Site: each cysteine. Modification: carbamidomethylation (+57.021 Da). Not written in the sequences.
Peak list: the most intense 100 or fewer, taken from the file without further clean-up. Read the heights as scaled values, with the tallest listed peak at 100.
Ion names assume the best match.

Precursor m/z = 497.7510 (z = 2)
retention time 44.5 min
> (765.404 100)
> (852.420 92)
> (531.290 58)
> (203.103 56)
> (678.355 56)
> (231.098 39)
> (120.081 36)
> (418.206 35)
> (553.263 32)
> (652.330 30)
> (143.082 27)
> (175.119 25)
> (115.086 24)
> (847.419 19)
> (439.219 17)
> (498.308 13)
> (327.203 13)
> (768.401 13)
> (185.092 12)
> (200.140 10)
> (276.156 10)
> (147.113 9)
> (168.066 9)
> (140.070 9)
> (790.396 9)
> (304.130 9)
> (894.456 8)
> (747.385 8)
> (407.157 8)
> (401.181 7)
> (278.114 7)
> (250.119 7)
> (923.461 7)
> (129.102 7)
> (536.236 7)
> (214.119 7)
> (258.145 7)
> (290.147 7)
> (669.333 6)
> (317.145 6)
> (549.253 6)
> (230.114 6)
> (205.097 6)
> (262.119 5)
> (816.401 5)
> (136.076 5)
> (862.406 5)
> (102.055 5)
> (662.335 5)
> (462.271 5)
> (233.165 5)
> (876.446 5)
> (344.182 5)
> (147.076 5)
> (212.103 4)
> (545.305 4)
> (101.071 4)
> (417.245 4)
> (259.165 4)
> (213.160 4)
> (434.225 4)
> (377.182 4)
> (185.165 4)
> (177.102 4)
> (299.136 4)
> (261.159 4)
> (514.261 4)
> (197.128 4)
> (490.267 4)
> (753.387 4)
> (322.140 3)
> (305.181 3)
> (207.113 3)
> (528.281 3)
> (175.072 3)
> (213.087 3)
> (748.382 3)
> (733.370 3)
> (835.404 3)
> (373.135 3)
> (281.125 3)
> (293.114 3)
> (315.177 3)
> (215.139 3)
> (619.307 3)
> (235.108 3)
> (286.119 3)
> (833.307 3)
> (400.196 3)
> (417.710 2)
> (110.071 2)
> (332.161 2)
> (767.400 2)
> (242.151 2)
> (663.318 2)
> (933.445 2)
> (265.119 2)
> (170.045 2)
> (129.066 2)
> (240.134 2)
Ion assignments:
175.119: y1
290.147: y2
418.206: y3
531.290: y4
678.355: y5
852.420: y7
923.461: y8
143.082: b2
230.114: b3
317.145: b4
400.196: y3-18
401.181: y3-17
514.261: y4-17
747.385: y6-18
835.404: y7-17
417.710: y7-18^2
212.103: b3-18
299.136: b4-18
115.086: a2
147.076: int. SS-28
175.072: int. SS
207.113: int. SF-28
233.165: int. FI-28
235.108: int. SF
242.151: int. IQ
261.159: int. FI
304.130: int. SSF-18
322.140: int. SSF
101.071: imm(Q)
120.081: imm(F)
748.382: y6-18 M+1
Peptide candidates:
  AASSFIQDR - 99%
Modified residues: none
Molecular formula: C42H67N13O15
Calculated mass: 993.4880 Da
Error: -0.5 ppm
Bonds covered: 8 of 8
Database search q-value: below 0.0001
From protein: Catalase core domain-containing protein (g.15372, A0A1B6G2X4)
Precursor neutral mass: 993.487 Da
Residues the ladder does not order: none
Probably mixed in: TELVNYEK [z=2] - y1 147.113, b2 231.098, y2 276.156, b3 344.182, y3 439.219, y4 553.263, y5 652.330, y7 894.456

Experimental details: Experimental condition: organism: Cuerna striata; material: spermatostyles (pooled from several males); extract: SDS-PAGE gel slice, in-gel tryptic digest; fraction: gel slice 2. Digest: trypsin. MS/MS acquired on Orbitrap Fusion Lumos.